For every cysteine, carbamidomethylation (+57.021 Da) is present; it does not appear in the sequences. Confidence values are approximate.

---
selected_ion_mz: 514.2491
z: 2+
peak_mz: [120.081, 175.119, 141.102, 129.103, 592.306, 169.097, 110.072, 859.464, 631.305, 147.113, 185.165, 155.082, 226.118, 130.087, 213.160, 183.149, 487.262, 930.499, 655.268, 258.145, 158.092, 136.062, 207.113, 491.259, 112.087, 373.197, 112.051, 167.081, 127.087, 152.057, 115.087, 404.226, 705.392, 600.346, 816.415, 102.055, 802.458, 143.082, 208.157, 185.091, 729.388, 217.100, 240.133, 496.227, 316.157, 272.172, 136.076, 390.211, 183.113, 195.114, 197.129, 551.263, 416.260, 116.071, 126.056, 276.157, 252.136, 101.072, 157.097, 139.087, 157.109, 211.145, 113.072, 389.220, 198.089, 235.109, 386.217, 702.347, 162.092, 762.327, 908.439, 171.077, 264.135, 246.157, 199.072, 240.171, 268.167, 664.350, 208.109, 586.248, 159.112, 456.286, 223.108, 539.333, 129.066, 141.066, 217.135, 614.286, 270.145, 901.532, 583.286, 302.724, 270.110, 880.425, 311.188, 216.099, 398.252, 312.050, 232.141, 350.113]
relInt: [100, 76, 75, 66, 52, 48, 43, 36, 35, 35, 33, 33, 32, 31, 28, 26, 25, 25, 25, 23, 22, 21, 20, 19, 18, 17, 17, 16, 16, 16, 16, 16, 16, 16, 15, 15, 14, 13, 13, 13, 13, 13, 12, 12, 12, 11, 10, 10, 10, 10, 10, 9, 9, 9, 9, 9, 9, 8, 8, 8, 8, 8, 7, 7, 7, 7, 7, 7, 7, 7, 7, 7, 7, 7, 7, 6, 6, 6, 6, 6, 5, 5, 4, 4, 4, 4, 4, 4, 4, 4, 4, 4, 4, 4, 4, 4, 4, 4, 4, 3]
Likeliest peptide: FSELM[+15.9949]SAAR
How sure: very strong
Modified residues: oxidation on M5; Calculated monoisotopic mass: 1026.4804 Da; Precursor error: +3.1 ppm; Cleavages seen: 7 of 8; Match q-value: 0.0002; Protein: ATP synthase subunit 5, mitochondrial (atp-5, Q9P602); Protein positions: 133-141; Species: Neurospora crassa; Neutral mass: 1026.484 Da
Fragment assignments: {"imm(F)": 120.081, "y1": 175.119, "y5-CH4SO": 487.262, "y1-NH3": 158.092, "a2": 207.113, "imm(R-NH3)": 112.087, "y4": 404.226, "y6-CH4SO": 600.346, "imm(E)": 102.055, "y7-CH4SO": 729.388, "b2-H2O": 217.100, "y5": 551.263, "y1-H2O": 157.109, "b2": 235.109, "y4-H2O": 386.217, "y2": 246.157, "y6": 664.350, "y8": 880.425}

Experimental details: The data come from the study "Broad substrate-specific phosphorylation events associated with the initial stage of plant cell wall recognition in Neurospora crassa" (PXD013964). The sample under study is from Neurospora crassa. The sample: strain: FGSC 2489; genotype: wild type; medium: Vogel's salts, pre-grown on 2% sucrose; treatment: D-xylose; dose: 2 mM; time: 2 minute; extract: IMAC phosphopeptide enrichment. Digestion enzyme: trypsin. Instrument for these spectra: Q Exactive.